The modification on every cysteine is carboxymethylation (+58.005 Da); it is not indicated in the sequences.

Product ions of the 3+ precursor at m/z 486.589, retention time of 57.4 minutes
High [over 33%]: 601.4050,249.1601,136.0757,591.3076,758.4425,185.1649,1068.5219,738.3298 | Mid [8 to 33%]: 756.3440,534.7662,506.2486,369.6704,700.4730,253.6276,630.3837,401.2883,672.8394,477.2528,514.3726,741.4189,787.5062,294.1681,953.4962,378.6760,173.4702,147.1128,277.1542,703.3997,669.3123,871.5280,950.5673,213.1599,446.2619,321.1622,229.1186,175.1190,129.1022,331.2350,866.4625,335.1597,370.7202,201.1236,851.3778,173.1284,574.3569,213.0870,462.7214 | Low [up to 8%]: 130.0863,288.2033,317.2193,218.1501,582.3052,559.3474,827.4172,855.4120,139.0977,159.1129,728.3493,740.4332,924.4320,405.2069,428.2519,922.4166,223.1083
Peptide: LYIDSYEKDLAK - very strong
Mods: none
Molecular formula: C67H104N14O22
Calculated mass: 1456.7450 Da
Backbone bonds with an ion: 11 of 11
Order not fixed by the main ion series: none
Interpreted peaks: 129.1022 y1-H2O, 130.0863 y1-NH3, 136.0757 imm Y, 147.1128 y1, 201.1236 y2-NH3, 218.1501 y2, 249.1601 a2, 277.1542 b2, 331.2350 y3, 428.2519 y4-H2O, 446.2619 y4, 477.2528 y8^2, 534.7662 y9^2, 574.3569 y5, 582.3052 y10-H2O^2, 591.3076 y10^2, 672.8394 y11^2, 703.3997 y6, 866.4625 y7, 953.4962 y8, 1068.5219 y9
Likely interfering peptide: RHPDYSVSLLLR, 3+, precursor 485.94. Ions: 175.1190 y1, 288.2033 y2, 294.1681 b2, 401.2883 y3, 506.2486 b4, 514.3726 y4, 601.4050 y5, 669.3123 b5, 700.4730 y6, 756.3440 b6, 787.5062 y7, 855.4120 b7, 950.5673 y8

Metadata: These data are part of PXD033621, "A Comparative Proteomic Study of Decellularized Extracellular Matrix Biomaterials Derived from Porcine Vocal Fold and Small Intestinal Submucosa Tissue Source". Species: Sus scrofa. Recorded for this sample: material: vocal fold; treatment: native (not decellularized). The protein sample was treated with trypsin for digestion. What were the spectra measured on? Orbitrap Fusion.